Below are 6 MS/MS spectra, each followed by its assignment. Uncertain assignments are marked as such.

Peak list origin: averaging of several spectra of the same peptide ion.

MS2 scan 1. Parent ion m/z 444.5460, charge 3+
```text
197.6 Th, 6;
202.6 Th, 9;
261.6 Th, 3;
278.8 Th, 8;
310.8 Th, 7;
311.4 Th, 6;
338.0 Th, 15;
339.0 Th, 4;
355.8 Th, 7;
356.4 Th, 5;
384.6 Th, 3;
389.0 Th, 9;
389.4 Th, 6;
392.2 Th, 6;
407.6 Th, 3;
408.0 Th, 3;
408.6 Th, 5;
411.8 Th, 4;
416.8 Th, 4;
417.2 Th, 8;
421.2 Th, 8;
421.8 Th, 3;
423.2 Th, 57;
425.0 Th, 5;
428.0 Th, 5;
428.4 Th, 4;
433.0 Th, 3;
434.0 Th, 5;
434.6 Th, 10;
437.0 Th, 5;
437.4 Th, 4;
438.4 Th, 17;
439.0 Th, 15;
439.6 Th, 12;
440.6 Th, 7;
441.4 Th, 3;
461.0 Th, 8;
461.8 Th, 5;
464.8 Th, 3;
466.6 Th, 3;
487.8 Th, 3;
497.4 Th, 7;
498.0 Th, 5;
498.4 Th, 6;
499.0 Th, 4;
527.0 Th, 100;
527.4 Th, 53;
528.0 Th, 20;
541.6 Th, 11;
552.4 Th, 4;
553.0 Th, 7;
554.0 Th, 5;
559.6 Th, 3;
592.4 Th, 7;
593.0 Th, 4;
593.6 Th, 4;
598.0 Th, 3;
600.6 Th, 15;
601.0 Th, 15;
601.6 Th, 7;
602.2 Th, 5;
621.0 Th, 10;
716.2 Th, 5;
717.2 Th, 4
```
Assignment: MM(+15.99)YLRPGEYR, 75%; or M(+15.99)MYLRPGEYR, 15%
Peaks accounted for, assuming the first:
```text
197.6 Th, 6 = unassigned;
202.6 Th, 9 = unassigned;
261.6 Th, 3 = unassigned;
278.8 Th, 8 = b2+;
310.8 Th, 7 = unassigned;
311.4 Th, 6 = unassigned;
338.0 Th, 15 = y2+;
339.0 Th, 4 = unassigned;
355.8 Th, 7 = unassigned;
356.4 Th, 5 = unassigned;
384.6 Th, 3 = unassigned;
389.0 Th, 9 = y6++;
389.4 Th, 6 = unassigned;
392.2 Th, 6 = unassigned;
407.6 Th, 3 = unassigned;
408.0 Th, 3 = unassigned;
408.6 Th, 5 = unassigned;
411.8 Th, 4 = unassigned;
416.8 Th, 4 = unassigned;
417.2 Th, 8 = unassigned;
421.2 Th, 8 = unassigned;
421.8 Th, 3 = unassigned;
423.2 Th, 57 = unassigned;
425.0 Th, 5 = unassigned;
428.0 Th, 5 = unassigned;
428.4 Th, 4 = unassigned;
433.0 Th, 3 = unassigned;
434.0 Th, 5 = unassigned;
434.6 Th, 10 = unassigned;
437.0 Th, 5 = unassigned;
437.4 Th, 4 = unassigned;
438.4 Th, 17 = parent-H2O+++;
439.0 Th, 15 = unassigned;
439.6 Th, 12 = unassigned;
440.6 Th, 7 = unassigned;
441.4 Th, 3 = unassigned;
461.0 Th, 8 = unassigned;
461.8 Th, 5 = unassigned;
464.8 Th, 3 = unassigned;
466.6 Th, 3 = unassigned;
487.8 Th, 3 = unassigned;
497.4 Th, 7 = unassigned;
498.0 Th, 5 = unassigned;
498.4 Th, 6 = unassigned;
499.0 Th, 4 = unassigned;
527.0 Th, 100 = y8++;
527.4 Th, 53 = unassigned;
528.0 Th, 20 = unassigned;
541.6 Th, 11 = unassigned;
552.4 Th, 4 = unassigned;
553.0 Th, 7 = unassigned;
554.0 Th, 5 = unassigned;
559.6 Th, 3 = unassigned;
592.4 Th, 7 = unassigned;
593.0 Th, 4 = unassigned;
593.6 Th, 4 = unassigned;
598.0 Th, 3 = unassigned;
600.6 Th, 15 = y9++;
601.0 Th, 15 = unassigned;
601.6 Th, 7 = unassigned;
602.2 Th, 5 = unassigned;
621.0 Th, 10 = y5+;
716.2 Th, 5 = unassigned;
717.2 Th, 4 = unassigned
```

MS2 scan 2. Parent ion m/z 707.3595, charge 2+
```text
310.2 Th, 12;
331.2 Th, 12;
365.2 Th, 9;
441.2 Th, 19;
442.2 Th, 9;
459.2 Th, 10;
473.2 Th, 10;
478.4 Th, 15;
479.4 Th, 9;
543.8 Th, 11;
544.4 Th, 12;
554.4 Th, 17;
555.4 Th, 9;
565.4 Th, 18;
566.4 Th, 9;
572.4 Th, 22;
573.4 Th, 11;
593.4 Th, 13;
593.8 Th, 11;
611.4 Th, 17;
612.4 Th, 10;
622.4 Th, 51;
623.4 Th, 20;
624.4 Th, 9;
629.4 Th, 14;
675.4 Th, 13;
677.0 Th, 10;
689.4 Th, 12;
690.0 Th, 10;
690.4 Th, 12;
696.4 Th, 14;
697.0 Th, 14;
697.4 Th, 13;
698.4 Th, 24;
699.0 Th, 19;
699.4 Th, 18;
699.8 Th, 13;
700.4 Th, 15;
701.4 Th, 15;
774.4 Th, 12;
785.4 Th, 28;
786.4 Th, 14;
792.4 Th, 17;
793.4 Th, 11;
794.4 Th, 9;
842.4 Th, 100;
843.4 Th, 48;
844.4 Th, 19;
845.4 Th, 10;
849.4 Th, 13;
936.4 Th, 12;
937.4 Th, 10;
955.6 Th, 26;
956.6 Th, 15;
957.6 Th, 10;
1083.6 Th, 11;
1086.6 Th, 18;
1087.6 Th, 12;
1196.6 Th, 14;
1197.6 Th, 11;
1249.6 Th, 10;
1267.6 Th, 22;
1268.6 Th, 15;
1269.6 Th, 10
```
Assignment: EVVMLGYGSM(+15.99)IAK, 99%
Chemical formula: C62H104N14O19S2 | Monoisotopic mass: 1412.7044 Da | Matched intensity: 68% | Cleavages seen: 10 of 12 | Residues the ladder does not order: E1-V2, S9-M10
Peaks accounted for:
```text
310.2 Th, 12 = b3-H2O+;
331.2 Th, 12 = y3+;
365.2 Th, 9 = unassigned;
441.2 Th, 19 = b4-H2O+;
442.2 Th, 9 = unassigned;
459.2 Th, 10 = b4+;
473.2 Th, 10 = unassigned;
478.4 Th, 15 = y4+ or y9++;
479.4 Th, 9 = unassigned;
543.8 Th, 11 = y10++;
544.4 Th, 12 = a5+;
554.4 Th, 17 = b5-H2O+;
555.4 Th, 9 = unassigned;
565.4 Th, 18 = y5+;
566.4 Th, 9 = y5+ M+1;
572.4 Th, 22 = b5+;
573.4 Th, 11 = b5+ M+1;
593.4 Th, 13 = y11++;
593.8 Th, 11 = unassigned;
611.4 Th, 17 = b6-H2O+;
612.4 Th, 10 = unassigned;
622.4 Th, 51 = y6+;
623.4 Th, 20 = y6+ M+1;
624.4 Th, 9 = unassigned;
629.4 Th, 14 = b6+;
675.4 Th, 13 = unassigned;
677.0 Th, 10 = unassigned;
689.4 Th, 12 = unassigned;
690.0 Th, 10 = unassigned;
690.4 Th, 12 = unassigned;
696.4 Th, 14 = unassigned;
697.0 Th, 14 = unassigned;
697.4 Th, 13 = unassigned;
698.4 Th, 24 = parent-H2O++;
699.0 Th, 19 = unassigned;
699.4 Th, 18 = unassigned;
699.8 Th, 13 = unassigned;
700.4 Th, 15 = unassigned;
701.4 Th, 15 = unassigned;
774.4 Th, 12 = b7-H2O+;
785.4 Th, 28 = y7+;
786.4 Th, 14 = y7+ M+1;
792.4 Th, 17 = b7+;
793.4 Th, 11 = b7+ M+1;
794.4 Th, 9 = unassigned;
842.4 Th, 100 = y8+;
843.4 Th, 48 = y8+ M+1;
844.4 Th, 19 = unassigned;
845.4 Th, 10 = unassigned;
849.4 Th, 13 = b8+;
936.4 Th, 12 = unassigned;
937.4 Th, 10 = unassigned;
955.6 Th, 26 = y9+;
956.6 Th, 15 = y9+ M+1;
957.6 Th, 10 = unassigned;
1083.6 Th, 11 = b10+;
1086.6 Th, 18 = y10+;
1087.6 Th, 12 = y10+ M+1;
1196.6 Th, 14 = b11+;
1197.6 Th, 11 = b11+ M+1;
1249.6 Th, 10 = b12-H2O+;
1267.6 Th, 22 = b12+;
1268.6 Th, 15 = b12+ M+1;
1269.6 Th, 10 = unassigned
```

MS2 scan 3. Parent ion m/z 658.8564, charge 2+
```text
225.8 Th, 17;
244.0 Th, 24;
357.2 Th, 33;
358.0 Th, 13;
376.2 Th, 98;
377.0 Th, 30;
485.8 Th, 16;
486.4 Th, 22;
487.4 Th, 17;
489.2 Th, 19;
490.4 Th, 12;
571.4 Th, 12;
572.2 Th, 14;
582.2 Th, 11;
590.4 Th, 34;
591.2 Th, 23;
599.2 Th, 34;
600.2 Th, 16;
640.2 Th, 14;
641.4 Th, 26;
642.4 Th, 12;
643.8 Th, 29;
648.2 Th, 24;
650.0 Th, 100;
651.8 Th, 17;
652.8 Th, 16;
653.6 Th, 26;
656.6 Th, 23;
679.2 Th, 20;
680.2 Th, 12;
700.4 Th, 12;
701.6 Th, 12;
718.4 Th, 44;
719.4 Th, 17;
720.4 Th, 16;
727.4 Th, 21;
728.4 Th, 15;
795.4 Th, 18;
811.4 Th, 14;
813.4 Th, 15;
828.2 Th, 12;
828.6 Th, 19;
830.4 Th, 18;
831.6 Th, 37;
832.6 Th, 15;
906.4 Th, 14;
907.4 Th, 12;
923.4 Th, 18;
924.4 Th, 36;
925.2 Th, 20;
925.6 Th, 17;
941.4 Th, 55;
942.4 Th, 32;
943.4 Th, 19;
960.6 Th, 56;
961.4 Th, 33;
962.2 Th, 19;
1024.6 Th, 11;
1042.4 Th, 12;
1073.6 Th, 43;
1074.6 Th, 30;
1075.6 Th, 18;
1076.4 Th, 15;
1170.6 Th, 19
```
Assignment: NEIEIQTLTQK, 99%
Chemical formula: C56H97N15O21 | Monoisotopic mass: 1315.6983 Da | Matched intensity: 58% | Cleavages seen: 9 of 10 | Residues the ladder does not order: N1-E2
Peaks accounted for:
```text
225.8 Th, 17 = unassigned;
244.0 Th, 24 = b2+;
357.2 Th, 33 = b3+;
358.0 Th, 13 = unassigned;
376.2 Th, 98 = y3+;
377.0 Th, 30 = unassigned;
485.8 Th, 16 = unassigned;
486.4 Th, 22 = b4+;
487.4 Th, 17 = unassigned;
489.2 Th, 19 = y4+;
490.4 Th, 12 = unassigned;
571.4 Th, 12 = unassigned;
572.2 Th, 14 = unassigned;
582.2 Th, 11 = b5-NH3+;
590.4 Th, 34 = y5+;
591.2 Th, 23 = unassigned;
599.2 Th, 34 = b5+;
600.2 Th, 16 = b5+ M+1;
640.2 Th, 14 = unassigned;
641.4 Th, 26 = unassigned;
642.4 Th, 12 = unassigned;
643.8 Th, 29 = unassigned;
648.2 Th, 24 = unassigned;
650.0 Th, 100 = parent-H2O++;
651.8 Th, 17 = unassigned;
652.8 Th, 16 = unassigned;
653.6 Th, 26 = unassigned;
656.6 Th, 23 = unassigned;
679.2 Th, 20 = unassigned;
680.2 Th, 12 = unassigned;
700.4 Th, 12 = y6-H2O+;
701.6 Th, 12 = unassigned;
718.4 Th, 44 = y6+;
719.4 Th, 17 = y6+ M+1;
720.4 Th, 16 = unassigned;
727.4 Th, 21 = b6+;
728.4 Th, 15 = unassigned;
795.4 Th, 18 = unassigned;
811.4 Th, 14 = b7-NH3+;
813.4 Th, 15 = unassigned;
828.2 Th, 12 = unassigned;
828.6 Th, 19 = b7+;
830.4 Th, 18 = unassigned;
831.6 Th, 37 = y7+;
832.6 Th, 15 = y7+ M+1;
906.4 Th, 14 = unassigned;
907.4 Th, 12 = unassigned;
923.4 Th, 18 = b8-H2O+;
924.4 Th, 36 = unassigned;
925.2 Th, 20 = unassigned;
925.6 Th, 17 = unassigned;
941.4 Th, 55 = b8+;
942.4 Th, 32 = b8+ M+1;
943.4 Th, 19 = unassigned;
960.6 Th, 56 = y8+;
961.4 Th, 33 = y8+ M+1;
962.2 Th, 19 = unassigned;
1024.6 Th, 11 = b9-H2O+;
1042.4 Th, 12 = b9+;
1073.6 Th, 43 = y9+;
1074.6 Th, 30 = y9+ M+1;
1075.6 Th, 18 = unassigned;
1076.4 Th, 15 = unassigned;
1170.6 Th, 19 = b10+
```

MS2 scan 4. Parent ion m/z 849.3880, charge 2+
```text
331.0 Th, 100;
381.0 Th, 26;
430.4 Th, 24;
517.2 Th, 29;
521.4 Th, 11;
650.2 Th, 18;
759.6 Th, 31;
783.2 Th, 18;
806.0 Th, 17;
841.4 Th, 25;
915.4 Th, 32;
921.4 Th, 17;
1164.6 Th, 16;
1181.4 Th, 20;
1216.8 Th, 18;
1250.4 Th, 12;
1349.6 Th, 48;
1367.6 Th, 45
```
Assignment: C(+57.02)GYTGEDGVEISVPSK, 90%
Chemical formula: C71H112N18O28S | Monoisotopic mass: 1696.7614 Da | Matched intensity: 86% | Cleavages seen: 7 of 15 | Residues the ladder does not order: C1-Y3, G5-D7, G8-V9, E10-I11, P14-K16
Peaks accounted for:
```text
331.0 Th, 100 = y3+;
381.0 Th, 26 = b3+;
430.4 Th, 24 = y4+;
517.2 Th, 29 = y5+;
521.4 Th, 11 = unassigned;
650.2 Th, 18 = b6-H2O+;
759.6 Th, 31 = y7+;
783.2 Th, 18 = b7+;
806.0 Th, 17 = unassigned;
841.4 Th, 25 = unassigned;
915.4 Th, 32 = y9+;
921.4 Th, 17 = b9-H2O+;
1164.6 Th, 16 = unassigned;
1181.4 Th, 20 = b11+;
1216.8 Th, 18 = y12+;
1250.4 Th, 12 = b12-H2O+;
1349.6 Th, 48 = b13-H2O+;
1367.6 Th, 45 = b13+
```

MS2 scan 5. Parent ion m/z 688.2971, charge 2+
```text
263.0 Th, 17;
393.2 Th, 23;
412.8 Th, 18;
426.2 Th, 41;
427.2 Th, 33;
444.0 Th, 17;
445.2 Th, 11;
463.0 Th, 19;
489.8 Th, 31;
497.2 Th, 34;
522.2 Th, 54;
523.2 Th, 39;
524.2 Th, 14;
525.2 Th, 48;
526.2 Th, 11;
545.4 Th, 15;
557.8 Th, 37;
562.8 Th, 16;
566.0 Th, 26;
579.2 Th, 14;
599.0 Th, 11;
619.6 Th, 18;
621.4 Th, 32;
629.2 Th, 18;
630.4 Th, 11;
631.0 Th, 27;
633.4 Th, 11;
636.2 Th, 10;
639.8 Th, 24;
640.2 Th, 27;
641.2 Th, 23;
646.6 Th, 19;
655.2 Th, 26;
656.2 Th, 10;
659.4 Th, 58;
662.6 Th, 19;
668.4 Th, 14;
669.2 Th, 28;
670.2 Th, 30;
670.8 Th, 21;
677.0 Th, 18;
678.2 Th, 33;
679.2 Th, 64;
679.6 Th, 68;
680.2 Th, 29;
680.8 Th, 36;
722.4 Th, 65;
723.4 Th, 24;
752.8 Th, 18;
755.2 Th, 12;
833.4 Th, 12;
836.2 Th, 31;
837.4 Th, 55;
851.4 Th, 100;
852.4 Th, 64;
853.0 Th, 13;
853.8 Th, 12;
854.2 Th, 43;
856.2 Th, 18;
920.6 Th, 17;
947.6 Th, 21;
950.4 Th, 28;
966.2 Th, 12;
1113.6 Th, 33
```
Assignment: DM(+15.99)YVETVEAM(+15.99)R, 99%
Chemical formula: C56H90N14O22S2 | Monoisotopic mass: 1374.5796 Da | Matched intensity: 40% | Cleavages seen: 8 of 10 | Residues the ladder does not order: A9-R11
Peaks accounted for:
```text
263.0 Th, 17 = b2+;
393.2 Th, 23 = y3+;
412.8 Th, 18 = unassigned;
426.2 Th, 41 = b3+;
427.2 Th, 33 = unassigned;
444.0 Th, 17 = unassigned;
445.2 Th, 11 = unassigned;
463.0 Th, 19 = unassigned;
489.8 Th, 31 = unassigned;
497.2 Th, 34 = unassigned;
522.2 Th, 54 = y4+;
523.2 Th, 39 = unassigned;
524.2 Th, 14 = unassigned;
525.2 Th, 48 = b4+;
526.2 Th, 11 = b4+ M+1;
545.4 Th, 15 = unassigned;
557.8 Th, 37 = unassigned;
562.8 Th, 16 = unassigned;
566.0 Th, 26 = unassigned;
579.2 Th, 14 = unassigned;
599.0 Th, 11 = unassigned;
619.6 Th, 18 = unassigned;
621.4 Th, 32 = y5+;
629.2 Th, 18 = unassigned;
630.4 Th, 11 = unassigned;
631.0 Th, 27 = y10++;
633.4 Th, 11 = unassigned;
636.2 Th, 10 = b5-H2O+;
639.8 Th, 24 = unassigned;
640.2 Th, 27 = unassigned;
641.2 Th, 23 = unassigned;
646.6 Th, 19 = unassigned;
655.2 Th, 26 = unassigned;
656.2 Th, 10 = unassigned;
659.4 Th, 58 = unassigned;
662.6 Th, 19 = unassigned;
668.4 Th, 14 = unassigned;
669.2 Th, 28 = unassigned;
670.2 Th, 30 = unassigned;
670.8 Th, 21 = unassigned;
677.0 Th, 18 = unassigned;
678.2 Th, 33 = unassigned;
679.2 Th, 64 = unassigned;
679.6 Th, 68 = parent-H2O++;
680.2 Th, 29 = unassigned;
680.8 Th, 36 = unassigned;
722.4 Th, 65 = y6+;
723.4 Th, 24 = y6+ M+1;
752.8 Th, 18 = unassigned;
755.2 Th, 12 = b6+;
833.4 Th, 12 = y7-H2O+;
836.2 Th, 31 = unassigned;
837.4 Th, 55 = unassigned;
851.4 Th, 100 = y7+;
852.4 Th, 64 = y7+ M+1;
853.0 Th, 13 = unassigned;
853.8 Th, 12 = unassigned;
854.2 Th, 43 = b7+;
856.2 Th, 18 = unassigned;
920.6 Th, 17 = unassigned;
947.6 Th, 21 = unassigned;
950.4 Th, 28 = y8+;
966.2 Th, 12 = unassigned;
1113.6 Th, 33 = y9+
```

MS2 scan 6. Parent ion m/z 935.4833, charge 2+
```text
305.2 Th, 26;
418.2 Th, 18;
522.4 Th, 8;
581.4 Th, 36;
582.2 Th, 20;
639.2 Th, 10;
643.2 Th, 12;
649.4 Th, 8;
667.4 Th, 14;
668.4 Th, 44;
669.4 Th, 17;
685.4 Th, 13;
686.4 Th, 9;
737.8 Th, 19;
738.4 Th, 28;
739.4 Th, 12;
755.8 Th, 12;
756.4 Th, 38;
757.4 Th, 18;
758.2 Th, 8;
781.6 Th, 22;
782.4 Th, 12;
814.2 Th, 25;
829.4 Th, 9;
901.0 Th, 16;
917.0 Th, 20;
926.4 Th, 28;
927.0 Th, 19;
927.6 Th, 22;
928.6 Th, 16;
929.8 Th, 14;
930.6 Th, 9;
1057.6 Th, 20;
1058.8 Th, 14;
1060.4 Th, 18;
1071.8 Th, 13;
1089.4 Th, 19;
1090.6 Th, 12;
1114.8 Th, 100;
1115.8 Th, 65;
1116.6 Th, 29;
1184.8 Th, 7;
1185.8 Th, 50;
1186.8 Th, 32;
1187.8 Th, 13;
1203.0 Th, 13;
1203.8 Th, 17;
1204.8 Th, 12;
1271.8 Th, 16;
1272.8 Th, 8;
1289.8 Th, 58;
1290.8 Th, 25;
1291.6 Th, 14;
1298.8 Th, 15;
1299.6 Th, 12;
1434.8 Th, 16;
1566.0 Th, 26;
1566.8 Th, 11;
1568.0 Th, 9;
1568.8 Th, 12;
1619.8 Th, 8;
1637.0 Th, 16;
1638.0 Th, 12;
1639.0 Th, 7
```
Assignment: DGVSAAAIAGEFISYLASK, 99%
Chemical formula: C84H132N20O28 | Monoisotopic mass: 1868.9520 Da | Matched intensity: 66% | Cleavages seen: 10 of 18 | Residues the ladder does not order: D1-A7, E11-F12, S18-K19
Peaks accounted for:
```text
305.2 Th, 26 = y3+;
418.2 Th, 18 = y4+;
522.4 Th, 8 = unassigned;
581.4 Th, 36 = y5+;
582.2 Th, 20 = unassigned;
639.2 Th, 10 = unassigned;
643.2 Th, 12 = unassigned;
649.4 Th, 8 = unassigned;
667.4 Th, 14 = b8-H2O+;
668.4 Th, 44 = y6+;
669.4 Th, 17 = y6+ M+1;
685.4 Th, 13 = b8+;
686.4 Th, 9 = unassigned;
737.8 Th, 19 = unassigned;
738.4 Th, 28 = b9-H2O+;
739.4 Th, 12 = b9-H2O+ M+1;
755.8 Th, 12 = unassigned;
756.4 Th, 38 = b9+;
757.4 Th, 18 = b9+ M+1;
758.2 Th, 8 = unassigned;
781.6 Th, 22 = y7+;
782.4 Th, 12 = y7+ M+1;
814.2 Th, 25 = unassigned;
829.4 Th, 9 = unassigned;
901.0 Th, 16 = unassigned;
917.0 Th, 20 = unassigned;
926.4 Th, 28 = parent-H2O++;
927.0 Th, 19 = unassigned;
927.6 Th, 22 = unassigned;
928.6 Th, 16 = unassigned;
929.8 Th, 14 = unassigned;
930.6 Th, 9 = unassigned;
1057.6 Th, 20 = y9+;
1058.8 Th, 14 = unassigned;
1060.4 Th, 18 = unassigned;
1071.8 Th, 13 = unassigned;
1089.4 Th, 19 = b12+;
1090.6 Th, 12 = b12+ M+1;
1114.8 Th, 100 = y10+;
1115.8 Th, 65 = y10+ M+1;
1116.6 Th, 29 = unassigned;
1184.8 Th, 7 = b13-H2O+;
1185.8 Th, 50 = y11+;
1186.8 Th, 32 = y11+ M+1;
1187.8 Th, 13 = unassigned;
1203.0 Th, 13 = unassigned;
1203.8 Th, 17 = unassigned;
1204.8 Th, 12 = unassigned;
1271.8 Th, 16 = b14-H2O+;
1272.8 Th, 8 = b14-H2O+ M+1;
1289.8 Th, 58 = b14+;
1290.8 Th, 25 = b14+ M+1;
1291.6 Th, 14 = unassigned;
1298.8 Th, 15 = y12+;
1299.6 Th, 12 = unassigned;
1434.8 Th, 16 = b15-H2O+;
1566.0 Th, 26 = b16+;
1566.8 Th, 11 = b16+ M+1;
1568.0 Th, 9 = unassigned;
1568.8 Th, 12 = unassigned;
1619.8 Th, 8 = b17-NH3+;
1637.0 Th, 16 = b17+;
1638.0 Th, 12 = b17+ M+1;
1639.0 Th, 7 = unassigned
```

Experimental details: The sample analysed here came from Danio rerio. MS/MS fragmentation: CID. Fragment tolerance: 0.5 m/z.